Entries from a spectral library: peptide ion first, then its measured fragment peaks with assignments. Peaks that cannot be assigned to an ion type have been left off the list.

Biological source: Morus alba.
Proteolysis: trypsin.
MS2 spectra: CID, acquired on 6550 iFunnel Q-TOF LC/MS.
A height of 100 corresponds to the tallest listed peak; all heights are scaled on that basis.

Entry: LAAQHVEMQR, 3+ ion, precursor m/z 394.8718
72.079 -> I=7 = V immonium / 86.095 -> I=100 = L/I immonium / 110.070 -> I=9 = H immonium / 157.131 -> I=43 = a2 / 175.114 -> I=11 = y1 /
185.125 -> I=19 = b2 / 434.214 -> I=13 = y3 / 499.747 -> I=41 = y8 2+ / 535.265 -> I=24 = y9 2+ / 535.765 -> I=31 = y9 2+ isotope /
563.258 -> I=8 = y4 / 662.322 -> I=9 = y5
Probability correct: 98%

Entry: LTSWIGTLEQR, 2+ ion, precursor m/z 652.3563
86.095 -> I=19 = L/I immonium / 175.117 -> I=11 = y1 / 187.141 -> I=31 = a2 / 215.139 -> I=31 = b2 / 375.165 -> I=14 = int. TSW /
488.250 -> I=31 = b4 / 545.297 -> I=17 = y4 / 583.324 -> I=12 = b5-H2O / 601.335 -> I=20 = b5 / 643.845 -> I=15 = parent-NH3 2+ /
646.355 -> I=12 = y5 / 703.371 -> I=100 = y6 / 816.463 -> I=25 = y7 / 1089.556 -> I=11 = y9
Probability correct: 99%